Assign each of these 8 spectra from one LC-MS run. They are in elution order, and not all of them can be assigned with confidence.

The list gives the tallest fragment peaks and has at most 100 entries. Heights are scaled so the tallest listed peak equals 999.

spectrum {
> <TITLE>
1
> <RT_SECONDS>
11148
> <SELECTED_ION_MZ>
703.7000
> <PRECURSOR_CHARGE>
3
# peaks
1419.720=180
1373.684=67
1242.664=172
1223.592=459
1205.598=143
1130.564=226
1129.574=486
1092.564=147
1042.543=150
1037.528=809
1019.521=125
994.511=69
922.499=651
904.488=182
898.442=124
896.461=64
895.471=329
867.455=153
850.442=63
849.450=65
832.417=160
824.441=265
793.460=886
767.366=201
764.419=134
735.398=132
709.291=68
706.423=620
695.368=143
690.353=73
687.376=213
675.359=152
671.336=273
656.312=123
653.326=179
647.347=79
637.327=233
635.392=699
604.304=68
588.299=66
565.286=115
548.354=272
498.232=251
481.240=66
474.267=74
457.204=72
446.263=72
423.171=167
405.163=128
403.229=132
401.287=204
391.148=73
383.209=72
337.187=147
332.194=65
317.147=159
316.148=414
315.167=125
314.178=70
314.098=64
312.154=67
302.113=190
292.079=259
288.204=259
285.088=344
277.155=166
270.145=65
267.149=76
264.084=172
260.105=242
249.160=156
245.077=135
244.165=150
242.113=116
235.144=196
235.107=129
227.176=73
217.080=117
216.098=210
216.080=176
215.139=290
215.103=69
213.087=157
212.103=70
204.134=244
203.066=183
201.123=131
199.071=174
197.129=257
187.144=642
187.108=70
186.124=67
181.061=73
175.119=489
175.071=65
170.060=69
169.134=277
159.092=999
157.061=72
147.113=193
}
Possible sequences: {"TISQTSAPVWDESASFLIR selected as M+1": "highly likely, 90%"}
From protein: Extended synaptotagmin-1 (ESYT1, Q9BSJ8)
Organism: Homo sapiens
Ion assignments:
immonium W	159.092
y1+	175.119
a2+	187.144
b2-H2O+	197.129
internal ES-H2O	199.071
internal IS	201.123
b2+	215.139
internal SQ	216.098
internal ES	217.080
internal LI	227.176
internal SF	235.107
internal DE	245.077
y2+	288.204
internal WD	302.113
internal SQT	317.147
internal PVW	383.209
y3+	401.287
internal PVWD	498.232
y4+	548.354
y5+	635.392
y11-NH3++	653.326
b7-H2O+	671.336
y6+	706.423
y7+	793.460
b9-H2O+	867.455
y8-H2O+	904.488
y8+	922.499
y9-H2O+	1019.521
y9+	1037.528
y10-H2O+	1205.598
y10+	1223.592
y12+	1419.720
Probable co-eluting peptide: SDIYVC[+57.0215]MISFAHNVAAQGK, 3+, precursor 704.34. Ions: y1+ 147.113, b2+ 203.066, y2+ 204.134, b3+ 316.148, y3+ 332.194, y4+ 403.229, y5+ 474.267, y7+ 687.376, y8+ 824.441, y9+ 895.471, y10+ 1042.543, y11+ 1129.574, y12+ 1242.664

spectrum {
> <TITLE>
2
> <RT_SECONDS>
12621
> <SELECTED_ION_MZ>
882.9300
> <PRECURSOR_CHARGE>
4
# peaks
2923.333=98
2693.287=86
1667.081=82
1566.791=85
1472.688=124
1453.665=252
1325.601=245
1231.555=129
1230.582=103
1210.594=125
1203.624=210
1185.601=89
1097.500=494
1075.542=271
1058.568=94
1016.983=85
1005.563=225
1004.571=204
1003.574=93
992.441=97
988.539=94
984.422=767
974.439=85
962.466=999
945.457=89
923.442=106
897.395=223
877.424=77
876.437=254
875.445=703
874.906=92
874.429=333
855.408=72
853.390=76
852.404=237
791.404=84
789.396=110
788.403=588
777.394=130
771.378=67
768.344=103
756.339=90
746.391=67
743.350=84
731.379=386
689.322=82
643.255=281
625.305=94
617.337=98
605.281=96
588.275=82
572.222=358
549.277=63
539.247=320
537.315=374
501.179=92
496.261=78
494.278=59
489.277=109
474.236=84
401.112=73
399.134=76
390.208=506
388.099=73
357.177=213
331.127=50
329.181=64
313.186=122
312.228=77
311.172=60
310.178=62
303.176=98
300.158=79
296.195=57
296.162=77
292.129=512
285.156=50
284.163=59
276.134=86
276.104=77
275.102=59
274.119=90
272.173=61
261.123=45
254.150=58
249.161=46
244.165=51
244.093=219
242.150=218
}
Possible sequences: {"MTGGLQTYASDQVQNNGLIDAFGALSSGNGAVSQR selected as M+1": "highly likely, 85%", "something unlisted": "less likely, 15%"}
From protein: Calcium-activated chloride channel regulator 1 (CLCA1, A8K7I4)
Organism: Homo sapiens
Ion assignments:
internal GAL	242.150
internal AFG	276.134
internal NGL	285.156
y2+	303.176
internal TGGL	329.181
internal SDQ	331.127
y3+	390.208
y4+	489.277
b6+	588.275
y6+	617.337
b7+	689.322
y7+	731.379
y8-NH3+	771.378
y8+	788.403
b8+	852.404
y9+	875.445
b9+	923.442
y10-NH3+	945.457
y10+	962.466
b10-H2O+	992.441
y11+	1075.542
y13-H2O+	1185.601
y13+	1203.624
y29-NH3+	2923.333
Probable co-eluting peptide: QALQDLLSEYMGNAGR, 2+, precursor 883.43. Ions: b3+ 313.186, y6+ 605.281, y7+ 768.344, y9+ 984.422, y10+ 1097.500, y11+ 1210.594, y13+ 1453.665

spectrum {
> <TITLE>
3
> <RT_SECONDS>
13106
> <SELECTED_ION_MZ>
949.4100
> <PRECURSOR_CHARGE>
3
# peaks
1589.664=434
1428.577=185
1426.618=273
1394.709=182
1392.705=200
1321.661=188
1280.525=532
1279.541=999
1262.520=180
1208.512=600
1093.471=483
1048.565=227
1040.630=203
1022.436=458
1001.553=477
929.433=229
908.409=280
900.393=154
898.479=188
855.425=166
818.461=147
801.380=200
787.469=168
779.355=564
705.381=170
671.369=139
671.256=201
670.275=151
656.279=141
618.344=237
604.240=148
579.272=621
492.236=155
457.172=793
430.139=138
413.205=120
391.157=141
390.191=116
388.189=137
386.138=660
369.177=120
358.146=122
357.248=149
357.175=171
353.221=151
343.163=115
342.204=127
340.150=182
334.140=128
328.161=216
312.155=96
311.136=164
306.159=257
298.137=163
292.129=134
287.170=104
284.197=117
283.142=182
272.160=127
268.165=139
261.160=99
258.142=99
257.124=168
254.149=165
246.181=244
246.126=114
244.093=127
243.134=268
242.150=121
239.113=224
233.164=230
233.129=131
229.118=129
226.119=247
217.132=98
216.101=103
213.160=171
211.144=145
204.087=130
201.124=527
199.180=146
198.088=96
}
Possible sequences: {"QDLEDSLQAQ[+0.9840]QYFADANEAESWMR": "less likely, 35%", "QDLEDSLQAQQ[+0.9840]YFADANEAESWMR": "less likely, 30%", "QDLEDSLQ[+0.9840]AQQYFADANEAESWMR": "less likely, 20%", "QDLEDSLQAQQYFADANEAESWMR selected as M+1": "less likely, 15%"}
From protein: Spectrin alpha chain, non-erythrocytic 1 (SPTAN1, Q13813)
Organism: Homo sapiens
Ion assignments under the best match:
a2+	216.101
b2+	244.093
y2+	306.159
internal FAD	334.140
b3-NH3+	340.150
b3+	357.175
y3+	492.236
y4+	579.272
b6-H2O+	670.275
b6-NH3+	671.256
y6+	779.355
y7+	908.409
b8+	929.433
y8+	1022.436
y9+	1093.471
y10+	1208.512
y11-NH3+	1262.520
y11+	1279.541
y12+	1426.618
y13+	1589.664

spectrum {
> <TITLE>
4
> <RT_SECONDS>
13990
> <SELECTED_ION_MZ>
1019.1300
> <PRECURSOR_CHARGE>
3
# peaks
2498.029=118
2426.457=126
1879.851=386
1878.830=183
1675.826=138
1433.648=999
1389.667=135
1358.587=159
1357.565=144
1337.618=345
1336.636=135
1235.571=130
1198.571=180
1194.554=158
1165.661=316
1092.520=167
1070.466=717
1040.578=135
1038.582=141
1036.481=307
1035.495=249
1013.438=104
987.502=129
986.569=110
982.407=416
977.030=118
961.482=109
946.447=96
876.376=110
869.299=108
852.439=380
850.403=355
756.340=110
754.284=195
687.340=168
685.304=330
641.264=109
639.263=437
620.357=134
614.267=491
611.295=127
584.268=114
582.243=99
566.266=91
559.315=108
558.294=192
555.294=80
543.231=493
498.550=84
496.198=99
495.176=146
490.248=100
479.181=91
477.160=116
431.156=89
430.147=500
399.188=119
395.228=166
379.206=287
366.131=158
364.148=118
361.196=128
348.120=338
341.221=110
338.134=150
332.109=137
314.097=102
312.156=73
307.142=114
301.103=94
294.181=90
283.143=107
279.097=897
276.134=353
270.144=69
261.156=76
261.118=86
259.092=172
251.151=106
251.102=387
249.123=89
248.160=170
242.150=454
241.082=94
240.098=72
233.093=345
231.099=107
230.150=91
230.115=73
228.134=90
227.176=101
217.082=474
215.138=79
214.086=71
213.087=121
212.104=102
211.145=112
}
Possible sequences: {"YDSEFQTMLQHLQPTAENAYEYFTK selected as M+1": "about even, 50%", "YDSEFQ[+0.9840]TMLQHLQPTAENAYEYFTK": "less likely, 30%", "something unlisted": "less likely, 20%"}
Ion assignments under the best match:
y2-H2O+	230.150
y2+	248.160
a2+	251.102
internal PTA	270.144
b2+	279.097
internal DSE-H2O	314.097
internal DSE	332.109
a3+	338.134
b3-H2O+	348.120
b3+	366.131
y3+	395.228
internal PTAE	399.188
b4-H2O+	477.160
internal DSEF	479.181
b4+	495.176
y4+	558.294
internal PTAENA	584.268
y5+	687.340
y6+	850.403
y8+	1035.495
y18++	1092.520
y20-NH3++	1198.571
y10+	1235.571
y22-NH3++	1336.636
y12+	1433.648

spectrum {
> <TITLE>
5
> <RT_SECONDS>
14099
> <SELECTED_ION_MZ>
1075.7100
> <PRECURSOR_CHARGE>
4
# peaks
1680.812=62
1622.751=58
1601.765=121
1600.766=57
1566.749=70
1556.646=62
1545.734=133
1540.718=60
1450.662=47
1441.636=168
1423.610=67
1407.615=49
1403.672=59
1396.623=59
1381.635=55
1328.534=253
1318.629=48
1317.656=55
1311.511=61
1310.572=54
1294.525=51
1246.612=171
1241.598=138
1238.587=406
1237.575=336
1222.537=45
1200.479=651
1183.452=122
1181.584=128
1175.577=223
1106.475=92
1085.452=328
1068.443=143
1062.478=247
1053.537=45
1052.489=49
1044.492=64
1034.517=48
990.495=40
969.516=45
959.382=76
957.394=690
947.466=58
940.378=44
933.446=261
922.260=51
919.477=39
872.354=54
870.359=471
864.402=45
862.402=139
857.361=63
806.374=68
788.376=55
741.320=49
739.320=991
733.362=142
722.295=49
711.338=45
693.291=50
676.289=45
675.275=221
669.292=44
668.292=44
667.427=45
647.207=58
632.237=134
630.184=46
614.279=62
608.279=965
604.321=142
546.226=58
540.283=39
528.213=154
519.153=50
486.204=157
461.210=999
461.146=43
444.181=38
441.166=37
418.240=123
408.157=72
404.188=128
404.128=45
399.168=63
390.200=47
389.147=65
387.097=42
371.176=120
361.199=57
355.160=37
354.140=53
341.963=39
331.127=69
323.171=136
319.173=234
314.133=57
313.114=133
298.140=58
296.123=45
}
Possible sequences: {"EGVMEFLLANHPLDC[+57.0215]PIC[+57.0215]DQGGEC[+57.0215]DLQDQSMMFGNDR selected as M+1": "highly likely, 90%"}
From protein: NADH-ubiquinone oxidoreductase 75 kDa subunit, mitochondrial (NDUFS1, P28331)
Organism: Homo sapiens
Ion assignments:
internal DQS-H2O	313.114
internal DQS	331.127
internal C[+57.0215]PI	371.176
internal LDC[+57.0215]	389.147
internal EFL	390.200
b4-H2O+	399.168
y3+	404.188
internal MEF	408.157
y4-NH3+	444.181
internal C[+57.0215]DQG	461.146
y4+	461.210
internal PLDC[+57.0215]	486.204
b5-H2O+	528.213
b5+	546.226
y5+	608.279
b6-H2O+	675.275
b6+	693.291
y6-NH3+	722.295
y6+	739.320
b7+	806.374
y7+	870.359
y8+	957.394
b9+	990.495
y9+	1085.452
y10-NH3+	1183.452
y10+	1200.479
b11+	1241.598
y11-NH3+	1311.511
y11+	1328.534
y12-H2O+	1423.610
y13+	1556.646
b14+	1566.749

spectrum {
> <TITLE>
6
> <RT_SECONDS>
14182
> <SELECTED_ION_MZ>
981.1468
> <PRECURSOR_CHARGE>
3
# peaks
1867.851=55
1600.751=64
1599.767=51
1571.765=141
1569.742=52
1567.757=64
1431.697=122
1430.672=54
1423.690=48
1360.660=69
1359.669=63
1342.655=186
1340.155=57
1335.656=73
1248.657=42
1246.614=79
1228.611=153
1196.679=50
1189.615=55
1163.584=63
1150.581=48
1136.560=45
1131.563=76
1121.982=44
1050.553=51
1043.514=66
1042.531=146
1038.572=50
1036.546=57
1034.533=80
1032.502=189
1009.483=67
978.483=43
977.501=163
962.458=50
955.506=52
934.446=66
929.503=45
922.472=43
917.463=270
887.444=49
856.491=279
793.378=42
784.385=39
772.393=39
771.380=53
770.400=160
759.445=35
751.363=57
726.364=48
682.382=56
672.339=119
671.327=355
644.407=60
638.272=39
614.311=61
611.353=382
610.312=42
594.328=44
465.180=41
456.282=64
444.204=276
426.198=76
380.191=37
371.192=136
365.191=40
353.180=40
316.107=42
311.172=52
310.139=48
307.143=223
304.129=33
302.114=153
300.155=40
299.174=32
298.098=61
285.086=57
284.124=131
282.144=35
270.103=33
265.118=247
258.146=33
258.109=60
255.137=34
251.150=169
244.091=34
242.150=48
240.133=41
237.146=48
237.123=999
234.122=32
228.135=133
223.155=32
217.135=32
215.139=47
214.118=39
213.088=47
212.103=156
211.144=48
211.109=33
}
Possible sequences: {"TYWDFEFPRPFLPNVDFVGGLHC[+57.0215]K": "highly likely, 90%"}
Ion assignments:
internal VGG	214.118
internal GGL	228.135
a2+	237.123
b2+	265.118
y2+	307.143
internal PNV	311.172
internal GGLH	365.191
internal PNVD	426.198
y3+	444.204
internal YWD	465.180
y5+	614.311
y6+	671.327
internal PNVDFV	672.339
y7+	770.400
y8+	917.463
y9+	1032.502
y18++	1050.553
y10+	1131.563
y12+	1342.655
a12+	1571.765
b12+	1599.767

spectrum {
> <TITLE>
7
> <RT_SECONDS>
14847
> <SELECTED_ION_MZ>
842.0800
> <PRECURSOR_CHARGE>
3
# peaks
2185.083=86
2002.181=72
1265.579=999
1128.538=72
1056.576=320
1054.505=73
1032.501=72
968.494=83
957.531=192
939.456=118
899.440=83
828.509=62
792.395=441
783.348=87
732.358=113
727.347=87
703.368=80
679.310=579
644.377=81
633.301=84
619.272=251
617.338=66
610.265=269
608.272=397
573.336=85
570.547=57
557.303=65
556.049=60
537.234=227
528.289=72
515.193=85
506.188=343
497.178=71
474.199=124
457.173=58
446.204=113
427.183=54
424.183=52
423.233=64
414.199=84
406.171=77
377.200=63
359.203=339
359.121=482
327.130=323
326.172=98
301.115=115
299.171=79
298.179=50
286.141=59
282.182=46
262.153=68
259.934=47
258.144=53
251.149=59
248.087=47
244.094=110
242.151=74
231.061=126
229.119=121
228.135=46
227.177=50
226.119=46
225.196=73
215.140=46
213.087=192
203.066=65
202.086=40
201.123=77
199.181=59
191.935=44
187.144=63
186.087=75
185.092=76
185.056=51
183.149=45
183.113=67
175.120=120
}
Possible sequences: {"DDQFLLDGQLLPDNFIAAC[+57.0215]TEK selected as M+1": "highly likely, 90%"}
From protein: S-formylglutathione hydrolase (ESD, P10768)
Organism: Homo sapiens
Ion assignments:
internal PD-CO	185.092
internal GQ	186.087
internal LL-CO	199.181
internal LD-CO	201.123
a2+	203.066
internal PD	213.087
internal LL	227.177
internal LD	229.119
b2+	231.061
internal QL	242.151
internal DQ	244.094
y2-H2O+	258.144
internal LDG	286.141
internal GQL	299.171
internal DGQ	301.115
internal LPD	326.172
internal PDN	327.130
b3+	359.121
y3+	377.200
internal LDGQ	414.199
internal PDNF	474.199
b4+	506.188
y4+	537.234
y5+	608.272
b5+	619.272
y11++	633.301
y6+	679.310
b6+	732.358
y7+	792.395
y8+	939.456
y11+	1265.579

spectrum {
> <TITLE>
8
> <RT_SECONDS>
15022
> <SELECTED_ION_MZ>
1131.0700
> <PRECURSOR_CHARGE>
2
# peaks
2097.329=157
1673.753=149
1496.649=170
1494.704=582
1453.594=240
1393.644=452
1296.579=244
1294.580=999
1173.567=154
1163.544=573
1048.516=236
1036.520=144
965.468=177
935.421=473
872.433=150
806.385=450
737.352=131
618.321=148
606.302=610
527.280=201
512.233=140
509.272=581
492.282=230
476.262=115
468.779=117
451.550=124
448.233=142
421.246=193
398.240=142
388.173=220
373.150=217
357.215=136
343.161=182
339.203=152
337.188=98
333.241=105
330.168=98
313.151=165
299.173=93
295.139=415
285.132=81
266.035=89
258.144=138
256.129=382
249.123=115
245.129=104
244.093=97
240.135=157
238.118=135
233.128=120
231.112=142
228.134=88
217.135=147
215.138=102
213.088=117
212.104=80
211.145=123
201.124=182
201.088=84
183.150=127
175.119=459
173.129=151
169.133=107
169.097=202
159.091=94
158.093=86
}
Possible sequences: {"QLVPASGLTVMDLEAEGTC[+57.0215]LR selected as M+1": "more likely than not, 80%", "Q[+0.9840]LVPASGLTVMDLEAEGTC[+57.0215]LR": "less likely, 10%"}
A deamidated peptide is hard to tell from a heavier isotope of the unmodified one.
Ion assignments under the best match:
y1-NH3+	158.093
y1+	175.119
internal PAS-H2O	238.118
internal SGL-H2O	240.135
internal PAS	256.129
internal SGL	258.144
internal PASG	313.151
b4-NH3+	421.246
y3+	448.233
b5-NH3+	492.282
internal PASGLT	527.280
y5+	606.302
y7+	806.385
y8+	935.421
y9+	1048.516
y10+	1163.544
y11+	1294.580
y12+	1393.644
y13+	1494.704

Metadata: Organism of origin: Homo sapiens. The sample: material: colon mucosa biopsy (sigmoid); clinical group: healthy control; method: nanoLC C18, Q Exactive Plus, positive DDA, label-free. The proteins had been digested by trypsin. The method of fragmentation was HCD.